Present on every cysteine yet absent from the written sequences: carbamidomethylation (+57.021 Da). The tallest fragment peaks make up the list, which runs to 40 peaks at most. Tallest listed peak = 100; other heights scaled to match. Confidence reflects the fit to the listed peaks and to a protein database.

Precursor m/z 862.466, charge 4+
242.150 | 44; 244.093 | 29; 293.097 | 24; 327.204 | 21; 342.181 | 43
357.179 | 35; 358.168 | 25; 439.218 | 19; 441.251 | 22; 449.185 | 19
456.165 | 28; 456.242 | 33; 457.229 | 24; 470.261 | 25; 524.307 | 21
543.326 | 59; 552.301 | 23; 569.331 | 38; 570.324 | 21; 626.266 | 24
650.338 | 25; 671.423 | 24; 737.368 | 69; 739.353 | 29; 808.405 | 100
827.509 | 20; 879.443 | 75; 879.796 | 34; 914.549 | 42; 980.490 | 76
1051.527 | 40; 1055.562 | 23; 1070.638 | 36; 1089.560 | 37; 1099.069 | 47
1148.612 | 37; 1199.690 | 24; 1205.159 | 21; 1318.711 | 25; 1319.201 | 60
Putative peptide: VLENILQPMIVSGMLEHETIQ(deam)GVSGVKPTGLR
P(correct): 0.85
Molecular formula: C151H256N40O47S2
Protein match: Unconventional myosin-Va (Myo5a, Q99104)
Location: 1614-1645
Fragment matches: 543.326 y5; 671.423 y6; 827.509 y8; 914.549 y9; 1070.638 y11; 1199.690 y12; 1055.562 y20^2; 1099.069 y21^2; 1148.612 y22^2; 1205.159 y23^2; 1319.201 y25^2; 879.796 y25^3; 456.242 b4; 569.331 b5; 327.204 y6-H2O^2; 439.218 b4-NH3; 552.301 b5-NH3; 357.179 LEN internal; 470.261 LENI internal

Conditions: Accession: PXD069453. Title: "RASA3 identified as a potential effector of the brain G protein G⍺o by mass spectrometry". The sample is from Mus musculus. The sample: material: whole brain lysate immunoprecipitate; treatment: anti-Gαo IP, GTPγS; dose: 100 µM nucleotide; extract: gel plug in-gel tryptic digest. Digestion: trypsin. The mass spectrometer was Q Exactive Plus.